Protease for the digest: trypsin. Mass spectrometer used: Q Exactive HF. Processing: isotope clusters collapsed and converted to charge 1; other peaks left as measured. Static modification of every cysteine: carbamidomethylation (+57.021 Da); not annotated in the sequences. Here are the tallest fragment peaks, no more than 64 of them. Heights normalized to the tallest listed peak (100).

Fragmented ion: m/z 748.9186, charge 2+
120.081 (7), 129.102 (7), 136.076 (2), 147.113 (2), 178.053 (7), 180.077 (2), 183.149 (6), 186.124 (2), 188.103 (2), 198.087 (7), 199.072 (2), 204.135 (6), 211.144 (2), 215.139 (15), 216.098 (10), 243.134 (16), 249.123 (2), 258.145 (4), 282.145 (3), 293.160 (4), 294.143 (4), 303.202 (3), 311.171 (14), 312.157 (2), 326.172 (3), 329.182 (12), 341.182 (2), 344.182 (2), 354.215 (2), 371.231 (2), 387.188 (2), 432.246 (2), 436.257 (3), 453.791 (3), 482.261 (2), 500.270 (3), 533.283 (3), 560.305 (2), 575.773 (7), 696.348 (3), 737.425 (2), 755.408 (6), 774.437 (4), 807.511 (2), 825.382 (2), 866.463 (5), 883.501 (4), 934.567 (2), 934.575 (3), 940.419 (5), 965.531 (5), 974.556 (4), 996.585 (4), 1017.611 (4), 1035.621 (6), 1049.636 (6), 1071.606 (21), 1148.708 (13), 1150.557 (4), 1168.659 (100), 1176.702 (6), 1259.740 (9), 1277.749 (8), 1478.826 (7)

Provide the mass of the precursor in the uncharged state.
1495.823 Da, i.e. (m/z − 1.00728) × 2.

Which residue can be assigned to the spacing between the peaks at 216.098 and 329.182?
The two peaks differ by 113.084; this matches leucine or isoleucine (L/I), residue mass 113.084.

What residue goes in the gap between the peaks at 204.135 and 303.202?
The interval measures 99.067 and matches valine (V), residue mass 99.068.

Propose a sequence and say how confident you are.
{"QSLPPSLTIQEVGK": "very strong, 99%"}

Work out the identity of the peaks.
- 1168.659: y11
- 1071.606: y10
- 215.139: int(LT)
- 311.171: b3-H2O
- 329.182: b3
- 216.098: b2
- 129.102: y1-H2O
- 198.087: b2-H2O
- 204.135: y2
- 183.149: int(LP-CO)
- 774.437: y7
- 974.556: y9
- 303.202: y3
- 282.145: int(PPS)
- 211.144: int(LP)
- 560.305: y5
- 312.157: b3-NH3
- 199.072: b2-NH3
- 188.103: a2
- 147.113: y1
- 186.124: y2-H2O
- 432.246: y4

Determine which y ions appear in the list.
y1, y2, y3, y4, y5, y7, y9, y10 and y11.

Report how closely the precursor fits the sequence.
m/z calculated: 748.9196. Resulting error: -1.3 ppm.